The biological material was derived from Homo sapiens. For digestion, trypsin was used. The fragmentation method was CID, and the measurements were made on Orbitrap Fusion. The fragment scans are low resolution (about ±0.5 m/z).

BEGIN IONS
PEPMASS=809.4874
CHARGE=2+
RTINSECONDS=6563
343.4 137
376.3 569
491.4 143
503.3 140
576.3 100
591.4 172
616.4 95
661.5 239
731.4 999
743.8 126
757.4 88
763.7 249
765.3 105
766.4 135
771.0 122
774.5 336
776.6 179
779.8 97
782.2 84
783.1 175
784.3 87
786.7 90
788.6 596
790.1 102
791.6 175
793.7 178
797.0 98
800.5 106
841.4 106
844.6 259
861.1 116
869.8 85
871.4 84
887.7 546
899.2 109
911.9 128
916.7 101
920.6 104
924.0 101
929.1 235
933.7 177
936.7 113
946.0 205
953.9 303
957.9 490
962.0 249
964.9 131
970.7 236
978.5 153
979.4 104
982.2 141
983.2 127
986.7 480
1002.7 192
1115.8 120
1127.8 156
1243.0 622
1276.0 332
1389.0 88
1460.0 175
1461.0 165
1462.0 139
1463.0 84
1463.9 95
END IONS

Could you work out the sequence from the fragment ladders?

The precursor at m/z 809.4874, charge 2+, has a neutral mass of 1616.960 Da.

y ladder, starting at 19.018 for water plus a proton, read from the C-terminus:
y1 376.3: +357.3 = K(+229.16)
y2 491.4: +115.1 = D
y(n) 661.5: +170.1 = possibly A + V, or G + L/I
y(n) 774.5: +113.0 = L/I
y(n) 887.7: +113.2 = L/I
y(n) 1002.7: +115.0 = D
y(n) 1115.8: +113.1 = L/I
y(n) 1276.0: +160.2 = C(+57.02)
Going from the last y ion to the whole peptide (MH+): 342.0 = L/I with the terminal +229.16

b ions in order from the N-terminus, measured from a proton (1.007):
b1 343.4: +342.4 = L/I with the terminal +229.16
b2 503.3: +159.9 = C(+57.02)
b3 616.4: +113.1 = L/I
b4 731.4: +115.0 = D
b5 844.6: +113.2 = L/I
b6 957.9: +113.3 = L/I
b(n) 1127.8: +169.9 = possibly A + V, or G + L/I
b(n) 1243.0: +115.2 = D
Gap between the last b ion and the whole peptide (MH+, less water): 357.0 = K(+229.16)

Putting the steps together: (+229.16)-LC(+57.02)LDLL[gap 169.9]DK(+229.16). This is not a full sequence. Read L as L or I.

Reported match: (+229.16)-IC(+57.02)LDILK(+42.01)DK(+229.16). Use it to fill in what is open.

The gap of 169.9 is K(+42.01), calculated 170.106.
Peptide mass: 1616.958 Da (calculated).

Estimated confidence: 99%
Fragment matches: 343.4 b1; 376.3 y1; 491.4 y2; 503.3 b2; 616.4 b3; 661.5 y3; 731.4 b4; 774.5 y4; 800.5 precursor-H2O^2+; 844.6 b5; 887.7 y5; 957.9 b6; 1002.7 y6; 1115.8 y7; 1127.8 b7; 1243.0 b8; 1276.0 y8